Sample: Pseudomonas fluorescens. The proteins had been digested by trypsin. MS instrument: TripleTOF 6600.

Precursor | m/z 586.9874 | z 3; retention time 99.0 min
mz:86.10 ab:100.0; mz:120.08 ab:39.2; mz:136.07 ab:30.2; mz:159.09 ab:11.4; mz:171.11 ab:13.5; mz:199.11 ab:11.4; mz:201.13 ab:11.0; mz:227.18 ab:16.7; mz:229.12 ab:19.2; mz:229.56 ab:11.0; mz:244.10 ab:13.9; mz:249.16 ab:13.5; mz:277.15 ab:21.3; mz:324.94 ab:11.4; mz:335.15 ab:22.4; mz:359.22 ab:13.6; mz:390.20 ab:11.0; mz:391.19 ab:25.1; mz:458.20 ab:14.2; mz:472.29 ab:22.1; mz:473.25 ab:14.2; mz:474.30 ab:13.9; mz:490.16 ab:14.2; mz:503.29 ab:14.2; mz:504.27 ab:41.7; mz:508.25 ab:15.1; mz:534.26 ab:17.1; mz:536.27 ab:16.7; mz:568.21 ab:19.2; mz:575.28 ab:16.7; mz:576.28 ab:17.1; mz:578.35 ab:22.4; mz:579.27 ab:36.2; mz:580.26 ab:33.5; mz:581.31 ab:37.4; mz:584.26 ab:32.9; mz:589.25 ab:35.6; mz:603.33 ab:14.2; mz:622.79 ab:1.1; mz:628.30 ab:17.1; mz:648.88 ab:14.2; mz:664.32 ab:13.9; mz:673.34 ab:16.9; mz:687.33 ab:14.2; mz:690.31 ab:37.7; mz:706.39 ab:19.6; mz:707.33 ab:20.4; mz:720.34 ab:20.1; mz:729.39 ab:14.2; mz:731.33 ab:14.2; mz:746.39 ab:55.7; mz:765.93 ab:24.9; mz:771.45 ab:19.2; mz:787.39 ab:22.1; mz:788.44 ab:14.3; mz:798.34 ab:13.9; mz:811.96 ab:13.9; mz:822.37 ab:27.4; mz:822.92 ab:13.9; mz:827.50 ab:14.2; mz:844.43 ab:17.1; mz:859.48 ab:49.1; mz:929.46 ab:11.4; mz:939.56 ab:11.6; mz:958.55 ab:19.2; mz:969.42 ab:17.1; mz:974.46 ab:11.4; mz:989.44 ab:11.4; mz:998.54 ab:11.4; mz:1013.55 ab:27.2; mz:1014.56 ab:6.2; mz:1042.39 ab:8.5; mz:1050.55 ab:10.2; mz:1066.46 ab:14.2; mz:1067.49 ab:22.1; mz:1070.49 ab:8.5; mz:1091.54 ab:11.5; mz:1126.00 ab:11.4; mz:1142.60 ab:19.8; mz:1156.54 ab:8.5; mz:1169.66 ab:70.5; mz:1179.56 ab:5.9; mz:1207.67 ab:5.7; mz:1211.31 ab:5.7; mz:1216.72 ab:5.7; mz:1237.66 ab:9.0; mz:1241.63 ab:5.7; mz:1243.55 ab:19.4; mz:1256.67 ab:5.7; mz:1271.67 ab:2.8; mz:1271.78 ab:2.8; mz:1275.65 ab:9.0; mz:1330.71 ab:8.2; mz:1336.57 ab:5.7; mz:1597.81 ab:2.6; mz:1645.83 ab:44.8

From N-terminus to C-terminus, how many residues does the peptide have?
Residue count: 15.

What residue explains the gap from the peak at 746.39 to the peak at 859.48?
gap=113.09; residue=leucine or isoleucine (L/I); residue mass=113.08

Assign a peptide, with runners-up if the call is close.
IDSLDEKVLELISER
Assignment confidence: very high
Competing matches: -

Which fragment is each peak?
- 391.19: y3
- 504.27: y4
- 746.39: y6
- 859.48: y7
- 958.55: y8
- 1330.71: y11
- 765.93: y13^2
- 229.12: b2
- 1013.55: b9
- 1142.60: b10
- 729.39: y6-17
- 1237.66: b11-18
- 581.31: p-17^3
- 86.10: L/I immonium

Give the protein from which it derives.
Bifunctional chorismate mutase/prephenate dehydratase (SAMN04488487_3996, A0ABY1TEY9), residues 13 to 27 (not unique: other genes encoding it, 5).

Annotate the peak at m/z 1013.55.
The peak at m/z 1013.55 comes from b9, that is, the first 9 residues (IDSLDEKVL), charge 1+.

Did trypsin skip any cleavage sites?
The enzyme failed to cut after K7, giving a count of 1.

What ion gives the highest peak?
m/z 86.10, ion L/I immonium, the immonium ion of leucine or isoleucine.